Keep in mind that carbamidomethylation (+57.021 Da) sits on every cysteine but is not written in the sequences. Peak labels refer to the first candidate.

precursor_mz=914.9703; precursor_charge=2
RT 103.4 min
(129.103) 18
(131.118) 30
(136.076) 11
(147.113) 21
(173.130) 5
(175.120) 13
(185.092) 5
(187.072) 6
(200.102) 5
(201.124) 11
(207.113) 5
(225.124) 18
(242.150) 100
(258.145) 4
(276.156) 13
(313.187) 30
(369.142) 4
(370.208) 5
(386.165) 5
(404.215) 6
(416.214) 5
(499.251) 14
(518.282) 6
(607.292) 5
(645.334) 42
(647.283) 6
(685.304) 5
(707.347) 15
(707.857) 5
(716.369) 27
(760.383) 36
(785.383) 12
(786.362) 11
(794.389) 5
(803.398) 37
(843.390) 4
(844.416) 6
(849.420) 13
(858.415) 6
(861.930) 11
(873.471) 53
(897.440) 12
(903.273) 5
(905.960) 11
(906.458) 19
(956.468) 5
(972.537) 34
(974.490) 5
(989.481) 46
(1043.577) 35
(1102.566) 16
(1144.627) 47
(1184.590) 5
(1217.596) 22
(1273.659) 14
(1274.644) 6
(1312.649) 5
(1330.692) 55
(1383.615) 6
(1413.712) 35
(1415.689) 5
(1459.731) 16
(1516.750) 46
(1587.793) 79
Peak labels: 129.103 = y1-H2O, 147.113 = y1, 187.072 = internal-GE, 200.102 = internal-QA, 225.124 = b2-NH3, 242.150 = b2, 258.145 = y2-H2O, 276.156 = y2, 313.187 = b3, 370.208 = b4, 386.165 = internal-QAGE, 404.215 = y3, 499.251 = b5, 760.383 = y6, 785.383 = y15-H2O++, 786.362 = b8, 794.389 = y15++, 849.420 = y16-H2O++, 858.415 = y16++, 873.471 = y7, 905.960 = parent-H2O++, 906.458 = parent-NH3++, 956.468 = b10, 972.537 = y8, 1043.577 = y9, 1144.627 = y10, 1184.590 = b12, 1273.659 = y11, 1312.649 = b13, 1330.692 = y12, 1459.731 = y13, 1516.750 = y14, 1587.793 = y15
ID: IQAGEGETAVLN(+0.98)QLQEK - 50% / IQAGEGETAVLNQ(+0.98)LQEK - 25% / IQAGEGETAVLNQLQ(+0.98)EK - 25%
The doubt is over which residue is modified.
From protein: Early endosome antigen 1 (EEA1, Q15075) | Position in protein: 553-569 | Protein's organism: Homo sapiens

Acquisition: Organism of origin: Homo sapiens. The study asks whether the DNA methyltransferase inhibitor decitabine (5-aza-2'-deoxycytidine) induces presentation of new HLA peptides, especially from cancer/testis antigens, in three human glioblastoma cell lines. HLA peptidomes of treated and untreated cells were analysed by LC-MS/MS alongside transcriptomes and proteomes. Conditions of this sample: material: glioblastoma cell line cells. The spectra were recorded with HCD fragmentation.